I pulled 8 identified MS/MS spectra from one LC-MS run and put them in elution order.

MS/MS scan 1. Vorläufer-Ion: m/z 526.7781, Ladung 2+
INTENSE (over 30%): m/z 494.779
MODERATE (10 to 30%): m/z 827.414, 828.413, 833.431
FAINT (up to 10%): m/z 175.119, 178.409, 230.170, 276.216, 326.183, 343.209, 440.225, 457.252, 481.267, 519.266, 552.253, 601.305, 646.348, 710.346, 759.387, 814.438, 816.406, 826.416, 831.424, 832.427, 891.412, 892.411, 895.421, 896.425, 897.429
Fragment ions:
| m/z | ion |
|---|---|
| 494.779 | precursor-CH4SO^2 |
| 175.119 | y1 |
| 646.348 | b4-CH4SO |
| 710.346 | b4 |
| 601.305 | y6 |
| 326.183 | y3-NH3 |
| 814.438 | b6-CH4SO |
| 343.209 | y3 |
| 457.252 | y4 |
| 440.225 | y4-NH3 |
Shortlist:
  [+304.2071]-M[+15.9949]GSNPAR (prob. 90%)
Mods: a TMTpro tag on the N-terminus and oxidation on M1; Precursor mass error: +1.1 ppm; Bond coverage: 4 of 6; Protein match: Elongation factor G, mitochondrial (GFM1, Q96RP9); Species: Homo sapiens

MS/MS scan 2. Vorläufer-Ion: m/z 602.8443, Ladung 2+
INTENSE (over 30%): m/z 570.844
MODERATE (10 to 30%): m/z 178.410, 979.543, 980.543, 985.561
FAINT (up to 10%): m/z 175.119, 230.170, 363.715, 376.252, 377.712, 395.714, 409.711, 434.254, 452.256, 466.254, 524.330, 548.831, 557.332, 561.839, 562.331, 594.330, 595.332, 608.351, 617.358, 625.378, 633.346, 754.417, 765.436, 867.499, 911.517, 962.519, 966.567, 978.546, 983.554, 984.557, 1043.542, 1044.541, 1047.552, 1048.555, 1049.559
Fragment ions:
| m/z | ion |
|---|---|
| 570.844 | precursor-CH4SO^2 |
| 175.119 | y1 |
| 524.330 | y4 |
| 409.711 | b5^2 |
| 608.351 | y5-NH3 |
| 754.417 | b5-CH4SO |
| 594.330 | precursor-NH3^2 |
| 765.436 | y7-CH4SO |
| 617.358 | b4-CH4SO |
| 466.254 | b6^2 |
| 376.252 | b1 |
| 625.378 | y5 |
| 867.499 | b6-CH4SO |
| 966.567 | b7-CH4SO |
Shortlist:
  [+304.2071]-AGM[+15.9949]THIVR (prob. 90%)
Mods: a TMTpro tag on the N-terminus and oxidation on M3; Precursor mass error: +1.8 ppm; Bond coverage: 6 of 7; Protein match: Large ribosomal subunit protein uL3 (RPL3, P39023); Species: Homo sapiens

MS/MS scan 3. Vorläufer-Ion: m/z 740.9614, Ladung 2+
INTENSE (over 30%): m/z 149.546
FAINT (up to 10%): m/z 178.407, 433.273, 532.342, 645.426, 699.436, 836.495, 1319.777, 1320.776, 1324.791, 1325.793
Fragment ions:
| m/z | ion |
|---|---|
| 836.495 | y4 |
| 645.426 | b3 |
| 532.342 | b2 |
| 699.436 | y3 |
| 433.273 | b1 |
Shortlist:
  [+304.2071]-QVLHTFK[+304.2071] (prob. 90%)
Mods: a TMTpro tag on the N-terminus and a TMTpro tag on K7; Precursor mass error: +1.6 ppm; Bond coverage: 4 of 6; Protein match: Fibronectin type III and SPRY domain-containing protein 1 (FSD1, Q9BTV5); Species: Homo sapiens

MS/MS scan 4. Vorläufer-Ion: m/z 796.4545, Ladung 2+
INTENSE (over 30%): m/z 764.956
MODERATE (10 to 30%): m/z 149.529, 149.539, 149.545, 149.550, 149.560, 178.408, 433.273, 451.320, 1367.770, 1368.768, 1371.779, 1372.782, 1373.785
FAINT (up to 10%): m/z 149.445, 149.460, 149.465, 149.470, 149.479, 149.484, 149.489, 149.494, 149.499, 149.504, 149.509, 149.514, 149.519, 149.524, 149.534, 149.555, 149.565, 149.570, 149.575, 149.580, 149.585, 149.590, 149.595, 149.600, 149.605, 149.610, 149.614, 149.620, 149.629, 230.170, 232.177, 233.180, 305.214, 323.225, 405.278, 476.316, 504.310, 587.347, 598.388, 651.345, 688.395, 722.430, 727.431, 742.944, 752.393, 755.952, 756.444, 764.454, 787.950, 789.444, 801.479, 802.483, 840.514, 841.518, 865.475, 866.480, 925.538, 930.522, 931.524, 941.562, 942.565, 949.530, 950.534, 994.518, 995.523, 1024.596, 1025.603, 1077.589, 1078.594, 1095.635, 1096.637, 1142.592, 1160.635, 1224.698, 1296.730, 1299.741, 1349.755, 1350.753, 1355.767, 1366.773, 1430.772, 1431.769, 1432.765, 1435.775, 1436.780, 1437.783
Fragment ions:
| m/z | ion |
|---|---|
| 433.273 | b1 |
| 451.320 | y1 |
| 598.388 | y2 |
| 727.431 | y3 |
| 764.454 | precursor-CH4SO^2 |
| 504.310 | b2 |
| 840.514 | y4 |
| 930.522 | b6-CH4SO |
| 305.214 | intact tag |
| 405.278 | a1 |
| 688.395 | b4-CH4SO |
| 476.316 | a2 |
| 1095.635 | y7-CH4SO |
| 587.347 | b3-CH4SO |
| 941.562 | y5 |
| 1024.596 | y6-CH4SO |
| 994.518 | b6 |
| 801.479 | b5-CH4SO |
| 1077.589 | b7-CH4SO |
| 752.393 | b4 |
| 651.345 | b3 |
| 865.475 | b5 |
Shortlist:
  [+304.2071]-QAM[+15.9949]TLEFK[+304.2071] (prob. 90%)
Mods: a TMTpro tag on the N-terminus, oxidation on M3 and a TMTpro tag on K8; Precursor mass error: +0.5 ppm; Bond coverage: 7 of 7; Protein match: Serine hydroxymethyltransferase, cytosolic (SHMT1, P34896); Species: Homo sapiens

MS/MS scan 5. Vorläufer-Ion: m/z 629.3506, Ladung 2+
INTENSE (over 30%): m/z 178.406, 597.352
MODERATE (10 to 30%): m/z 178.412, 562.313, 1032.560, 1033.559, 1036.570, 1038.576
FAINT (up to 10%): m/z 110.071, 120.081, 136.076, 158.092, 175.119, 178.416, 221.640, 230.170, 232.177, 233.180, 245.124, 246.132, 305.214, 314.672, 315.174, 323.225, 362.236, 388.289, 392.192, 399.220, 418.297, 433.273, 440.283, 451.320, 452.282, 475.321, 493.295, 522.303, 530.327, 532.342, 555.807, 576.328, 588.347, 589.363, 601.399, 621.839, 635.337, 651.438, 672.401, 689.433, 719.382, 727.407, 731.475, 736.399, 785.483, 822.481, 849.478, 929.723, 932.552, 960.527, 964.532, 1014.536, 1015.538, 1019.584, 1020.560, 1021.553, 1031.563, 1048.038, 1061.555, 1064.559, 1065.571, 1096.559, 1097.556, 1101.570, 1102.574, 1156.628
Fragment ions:
| m/z | ion |
|---|---|
| 597.352 | precursor-CH4SO^2 |
| 175.119 | y1 |
| 305.214 | intact tag |
| 785.483 | b6-CH4SO |
| 120.081 | imm. F |
| 736.399 | b5 |
| 589.363 | b4 |
| 672.401 | b5-CH4SO |
| 245.124 | y2-NH3 |
| 362.236 | b1 |
| 522.303 | y4 |
| 475.321 | b2 |
| 932.552 | b7-CH4SO |
| 849.478 | b6 |
| 1065.571 | b8-H2O |
| 392.192 | y7^2 |
| 158.092 | y1-NH3 |
| 719.382 | y7-CH4SO |
| 1019.584 | b8-CH4SO |
| 532.342 | b3 |
Shortlist:
  [+304.2071]-GLGGM[+15.9949]LFSR (prob. 90%)
Mods: a TMTpro tag on the N-terminus and oxidation on M5; Precursor mass error: -0.4 ppm; Bond coverage: 7 of 8; Protein match: Phospholipase DDHD1 (DDHD1, Q8NEL9); Species: Homo sapiens

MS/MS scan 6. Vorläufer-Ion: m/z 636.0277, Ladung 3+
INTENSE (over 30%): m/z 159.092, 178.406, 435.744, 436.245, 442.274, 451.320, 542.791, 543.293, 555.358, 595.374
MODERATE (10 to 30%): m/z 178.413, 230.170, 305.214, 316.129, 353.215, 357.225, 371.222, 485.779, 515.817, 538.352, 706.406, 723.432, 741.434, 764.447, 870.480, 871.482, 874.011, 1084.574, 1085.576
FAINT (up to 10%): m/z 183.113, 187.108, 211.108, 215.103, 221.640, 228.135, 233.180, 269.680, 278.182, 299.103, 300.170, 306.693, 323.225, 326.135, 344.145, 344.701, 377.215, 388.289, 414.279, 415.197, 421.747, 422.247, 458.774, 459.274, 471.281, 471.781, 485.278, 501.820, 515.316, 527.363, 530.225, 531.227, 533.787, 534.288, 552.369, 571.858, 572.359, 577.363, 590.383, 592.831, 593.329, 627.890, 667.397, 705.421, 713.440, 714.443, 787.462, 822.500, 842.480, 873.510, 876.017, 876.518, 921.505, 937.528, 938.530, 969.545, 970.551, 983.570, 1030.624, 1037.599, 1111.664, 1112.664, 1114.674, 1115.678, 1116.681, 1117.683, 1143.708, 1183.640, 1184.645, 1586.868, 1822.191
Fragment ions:
| m/z | ion |
|---|---|
| 435.744 | b4^2 |
| 595.374 | y3 |
| 555.358 | b2 |
| 542.791 | b6^2 |
| 442.274 | b1 |
| 159.092 | imm. W |
| 451.320 | y1 |
| 371.222 | b3^2 |
| 723.432 | y4 |
| 538.352 | y2 |
| 706.406 | y4-NH3 |
| 871.482 | b4 iso1 |
| 870.480 | b4 |
| 305.214 | intact tag |
| 741.434 | b3 |
| 1084.574 | b6 |
| 353.215 | y4-H2O^2 |
| 316.129 | internal WE |
| 485.278 | b5^2 |
| 414.279 | a1 |
| 822.500 | y5 |
| 937.528 | y6 |
| 278.182 | b2^2 |
| 705.421 | y4-H2O |
| 527.363 | a2 |
| 187.108 | internal VD-CO |
| 326.135 | internal EVD-H2O |
| 269.680 | y2^2 |
| 969.545 | b5 |
| 577.363 | y3-H2O |
| 533.787 | b6-H2O^2 |
| 842.480 | a4 |
| 300.170 | internal LW |
| 344.145 | internal EVD |
| 221.640 | b1^2 |
| 228.135 | internal VQ |
| 713.440 | a3 |
| 530.225 | internal WEVD |
| 1183.640 | b7 |
| 215.103 | internal VD |
| 415.197 | internal WEV |
Shortlist:
  [+304.2071]-HLWEVDVQGSK[+304.2071] (prob. 99%)
Mods: a TMTpro tag on the N-terminus and a TMTpro tag on K11; Precursor mass error: +0.4 ppm; Bond coverage: 10 of 10; Protein match: Argininosuccinate lyase (ASL, P04424); Species: Homo sapiens

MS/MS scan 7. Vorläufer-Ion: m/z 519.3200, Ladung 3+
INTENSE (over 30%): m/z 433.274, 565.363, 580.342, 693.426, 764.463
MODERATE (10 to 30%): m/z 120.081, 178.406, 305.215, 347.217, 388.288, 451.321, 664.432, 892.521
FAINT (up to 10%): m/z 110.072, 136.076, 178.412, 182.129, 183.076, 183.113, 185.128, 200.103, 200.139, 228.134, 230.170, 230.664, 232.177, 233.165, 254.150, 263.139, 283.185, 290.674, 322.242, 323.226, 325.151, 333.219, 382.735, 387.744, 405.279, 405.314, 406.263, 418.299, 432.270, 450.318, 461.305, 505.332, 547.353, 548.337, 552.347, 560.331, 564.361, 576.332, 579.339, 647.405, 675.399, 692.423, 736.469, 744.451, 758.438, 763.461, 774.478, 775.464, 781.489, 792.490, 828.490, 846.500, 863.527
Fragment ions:
| m/z | ion |
|---|---|
| 580.342 | b2 |
| 565.363 | y2 |
| 693.426 | b3 |
| 433.274 | b1 |
| 764.463 | b4 |
| 664.432 | y3 |
| 451.321 | y1 |
| 892.521 | b5 |
| 120.081 | imm. F |
| 305.215 | intact tag |
| 200.103 | internal AQ |
| 548.337 | y2-NH3 |
| 552.347 | a2 |
| 775.464 | y4-NH3 |
| 792.490 | y4 |
| 863.527 | y5 |
| 200.139 | internal QV-CO |
| 736.469 | a4 |
| 283.185 | y2^2 |
| 647.405 | y3-NH3 |
| 432.270 | y5^2 |
| 405.279 | a1 |
| 185.128 | internal LA |
| 846.500 | y5-NH3 |
| 547.353 | y2-H2O |
| 228.134 | internal QV |
| 774.478 | y4-H2O |
Shortlist:
  [+304.2071]-QFLAQVNK[+304.2071] (prob. 99%)
Mods: a TMTpro tag on the N-terminus and a TMTpro tag on K8; Precursor mass error: +0.2 ppm; Bond coverage: 7 of 7; Protein match: 2'-5'-oligoadenylate synthase 3 (OAS3, Q9Y6K5); Species: Homo sapiens

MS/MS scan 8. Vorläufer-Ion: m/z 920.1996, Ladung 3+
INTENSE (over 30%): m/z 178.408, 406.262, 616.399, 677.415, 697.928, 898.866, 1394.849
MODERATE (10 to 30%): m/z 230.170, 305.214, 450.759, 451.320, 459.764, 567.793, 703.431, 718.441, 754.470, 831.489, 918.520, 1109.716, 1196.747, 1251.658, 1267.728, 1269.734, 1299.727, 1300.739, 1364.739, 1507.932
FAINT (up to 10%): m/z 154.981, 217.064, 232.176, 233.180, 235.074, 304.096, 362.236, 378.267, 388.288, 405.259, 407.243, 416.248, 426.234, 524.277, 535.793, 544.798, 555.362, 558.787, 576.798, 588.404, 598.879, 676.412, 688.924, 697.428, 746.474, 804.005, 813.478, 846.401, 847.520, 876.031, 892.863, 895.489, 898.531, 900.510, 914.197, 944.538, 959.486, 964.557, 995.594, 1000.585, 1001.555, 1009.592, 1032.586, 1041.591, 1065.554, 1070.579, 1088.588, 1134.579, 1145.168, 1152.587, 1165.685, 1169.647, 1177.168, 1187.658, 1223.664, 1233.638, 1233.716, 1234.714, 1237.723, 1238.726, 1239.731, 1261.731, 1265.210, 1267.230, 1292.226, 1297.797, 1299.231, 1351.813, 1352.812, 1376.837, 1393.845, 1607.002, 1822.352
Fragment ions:
| m/z | ion |
|---|---|
| 1394.849 | y7 |
| 677.415 | y3 |
| 697.928 | y7^2 |
| 406.262 | b1 |
| 898.866 | precursor-CH4SO^3 |
| 616.399 | b3 |
| 831.489 | b5 |
| 1300.739 | b10-CH4SO |
| 1507.932 | y8 |
| 1364.739 | b10 |
| 754.470 | y8^2 |
| 703.431 | b4 |
| 451.320 | y1 |
| 1251.658 | b9 |
| 918.520 | b6 |
| 718.441 | internal PTSK[+304.2071] |
| 305.214 | intact tag |
| 1196.747 | y5 |
| 1109.716 | y4 |
| 1041.591 | b14^2 |
| 1187.658 | b9-CH4SO |
| 598.879 | y5^2 |
| 1177.168 | y16^2 |
| 1145.168 | y16-CH4SO^2 |
| 1152.587 | b8 |
| 555.362 | y4^2 |
| 1297.797 | y6 |
| 378.267 | a1 |
| 1088.588 | b8-CH4SO |
| 847.520 | y10^2 |
| 1065.554 | b7 |
| 1134.579 | b8-H2O |
| 235.074 | internal SM[+15.9949] |
| 1376.837 | y7-H2O |
| 813.478 | b5-H2O |
| 900.510 | b6-H2O |
| 804.005 | y9^2 |
| 914.197 | precursor-H2O^3 |
| 1032.586 | b14-H2O^2 |
| 944.538 | internal PTSK[+304.2071]PE |
| 688.924 | y7-H2O^2 |
| 217.064 | internal SM[+15.9949]-H2O |
| 1001.555 | b7-CH4SO |
| 1233.638 | b9-H2O |
| 1607.002 | y9 |
| 426.234 | internal PLSQ |
| 588.404 | a3 |
| 964.557 | y12^2 |
| 1223.664 | a9 |
Shortlist:
  [+304.2071]-TPLSQSM[+15.9949]SVLPTSK[+304.2071]PEK[+304.2071] (prob. 99%)
Mods: a TMTpro tag on the N-terminus, oxidation on M7, a TMTpro tag on K14 and a TMTpro tag on K17; Precursor mass error: +0.1 ppm; Bond coverage: 14 of 16; Protein match: Rab11 family-interacting protein 1 (RAB11FIP1, Q6WKZ4); Species: Homo sapiens

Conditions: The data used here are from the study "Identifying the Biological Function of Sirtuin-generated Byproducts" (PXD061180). The sample was taken from Homo sapiens. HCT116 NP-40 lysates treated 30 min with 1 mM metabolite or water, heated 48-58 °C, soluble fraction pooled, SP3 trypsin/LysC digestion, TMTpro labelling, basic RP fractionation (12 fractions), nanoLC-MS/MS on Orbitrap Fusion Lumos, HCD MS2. Sample details: strain: HCT116; material: cell lysate; extract: soluble fraction after 48-58 °C heat gradient; multiplexed treatments: water control, O-acetyl-ADP-ribose, ADP-ribose, nicotinamide, NAD, AMP (1 mM each). Digested with trypsin. Fragmentation: HCD; instrument: Orbitrap Fusion Lumos.